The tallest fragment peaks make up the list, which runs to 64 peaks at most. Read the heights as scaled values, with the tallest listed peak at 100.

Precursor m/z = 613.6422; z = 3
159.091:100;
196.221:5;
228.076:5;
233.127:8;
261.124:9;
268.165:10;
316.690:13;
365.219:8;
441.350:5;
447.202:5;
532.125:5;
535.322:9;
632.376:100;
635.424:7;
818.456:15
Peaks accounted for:
365.219 → y3
535.322 → y5
268.165 → y5++
632.376 → y6
316.690 → y6++
818.456 → y7
233.127 → internal-PY-CO
261.124 → internal-PY
447.202 → internal-PYW
159.091 → imm W
Likeliest peptide: AANVEFEPYWPGLFAK
Reliability: fairly high
PTMs: none | Calculated monoisotopic mass: 1837.9039 Da | Intensity explained: 91% | Backbone bonds with an ion: 4 of 15 | From protein: Large ribosomal subunit protein P1 (rplp-1, P91913) | Protein positions: 34-49 | Measured neutral mass: 1837.905 Da

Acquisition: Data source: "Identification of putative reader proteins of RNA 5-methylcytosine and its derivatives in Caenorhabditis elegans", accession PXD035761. Organism(s): Caenorhabditis elegans. The proteins had been digested by trypsin. MS used: Q Exactive. Fragment peaks have been charge-reduced to 1+ wherever their charge could be determined.